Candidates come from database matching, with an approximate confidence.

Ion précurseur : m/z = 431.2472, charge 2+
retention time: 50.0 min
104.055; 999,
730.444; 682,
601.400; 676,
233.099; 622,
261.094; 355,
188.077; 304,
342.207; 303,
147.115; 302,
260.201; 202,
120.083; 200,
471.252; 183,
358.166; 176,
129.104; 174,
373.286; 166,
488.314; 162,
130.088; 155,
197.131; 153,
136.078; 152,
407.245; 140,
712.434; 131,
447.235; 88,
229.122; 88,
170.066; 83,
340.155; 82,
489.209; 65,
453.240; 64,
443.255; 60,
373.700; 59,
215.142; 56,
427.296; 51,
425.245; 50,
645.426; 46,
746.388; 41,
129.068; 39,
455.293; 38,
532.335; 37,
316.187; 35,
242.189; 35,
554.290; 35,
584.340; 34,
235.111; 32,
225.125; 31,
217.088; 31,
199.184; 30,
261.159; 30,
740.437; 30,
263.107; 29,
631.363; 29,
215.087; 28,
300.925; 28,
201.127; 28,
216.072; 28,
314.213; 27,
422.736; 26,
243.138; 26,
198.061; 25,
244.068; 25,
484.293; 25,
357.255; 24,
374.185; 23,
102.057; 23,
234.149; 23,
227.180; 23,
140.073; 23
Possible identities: {"MELDLIK": 0.99}
Mods: none; Cleavages seen: 6 of 6; Protein: Diaminopimelate epimerase (dapF, A0A2R8A198); Protein positions: 1-7; Taxon: Carnobacterium divergens; Neutral mass: 860.480 Da; Order not shown by the fragments: none
Peak identities: 147.12 -> y1 | 260.20 -> y2 | 373.29 -> y3 | 488.31 -> y4 | 601.40 -> y5 | 730.44 -> y6 | 261.09 -> b2 | 489.21 -> b4 | 129.10 -> y1-H2O | 130.09 -> y1-NH3 | 242.19 -> y2-H2O | 712.43 -> y6-H2O | 233.10 -> a2 | 422.74 -> prec-NH3^2 | 199.18 -> internal LI-CO | 201.13 -> internal LD-CO | 215.14 -> internal EL-CO | 225.13 -> internal EL-H2O | 227.18 -> internal LI | 229.12 -> internal LD | 243.14 -> internal EL | 340.16 -> internal ELD-H2O | 342.21 -> internal LDL | 358.17 -> internal ELD | 455.29 -> internal LDLI | 471.25 -> internal ELDL | 102.06 -> Imm-E | 104.06 -> Imm-M

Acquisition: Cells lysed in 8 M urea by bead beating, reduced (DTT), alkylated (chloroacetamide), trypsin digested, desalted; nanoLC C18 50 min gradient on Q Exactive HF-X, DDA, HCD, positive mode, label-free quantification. Sample conditions: material: bacterial cells; medium: meat simulation medium; time: exponential growth phase. Proteolytic enzyme: trypsin. The fragmentation method was HCD, and the measurements were made on Q Exactive HF-X.